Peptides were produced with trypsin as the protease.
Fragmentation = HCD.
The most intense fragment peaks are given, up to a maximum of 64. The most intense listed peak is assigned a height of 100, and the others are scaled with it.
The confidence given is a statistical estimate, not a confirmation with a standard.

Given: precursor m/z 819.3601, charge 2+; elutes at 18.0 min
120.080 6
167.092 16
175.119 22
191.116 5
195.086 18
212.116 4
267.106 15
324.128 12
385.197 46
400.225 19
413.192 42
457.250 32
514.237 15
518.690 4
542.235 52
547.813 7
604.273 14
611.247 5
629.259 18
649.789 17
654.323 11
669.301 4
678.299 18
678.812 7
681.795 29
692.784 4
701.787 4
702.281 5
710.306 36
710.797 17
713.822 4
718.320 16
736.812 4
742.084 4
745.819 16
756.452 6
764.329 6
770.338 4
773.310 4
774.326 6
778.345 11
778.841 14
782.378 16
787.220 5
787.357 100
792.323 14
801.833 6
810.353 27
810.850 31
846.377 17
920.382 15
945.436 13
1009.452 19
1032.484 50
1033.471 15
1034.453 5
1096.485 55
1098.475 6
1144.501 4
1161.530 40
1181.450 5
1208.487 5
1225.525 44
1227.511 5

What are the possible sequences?
FAGHESYQNM[Oxidation]GPQR - 99%

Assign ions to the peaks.
  120.080 imm(F)
  167.092 internal-GH-CO
  175.119 y1
  191.116 a2
  195.086 internal-GH
  267.106 internal-HE
  324.128 internal-GHE
  385.197 a4
  400.225 y3
  413.192 b4
  457.250 y4
  514.237 a5
  542.235 b5
  604.273 y10-H2O^2+
  611.247 b6-H2O
  629.259 b6
  681.795 y11^2+
  701.787 y12-NH3^2+
  710.306 y12^2+
  713.822 y13-CH4SO^2+
  718.320 y6
  736.812 y13-H2O^2+
  745.819 y13^2+
  764.329 a7
  774.326 b7-H2O
  787.357 parent-CH4SO^2+
  792.323 b7
  810.353 parent-H2O^2+
  810.850 parent-NH3^2+
  846.377 y7
  920.382 b8
  1009.452 y8
  1032.484 y9-CH4SO
  1034.453 b9
  1096.485 y9
  1161.530 y10-CH4SO
  1181.450 b10
  1208.487 y10-NH3
  1225.525 y10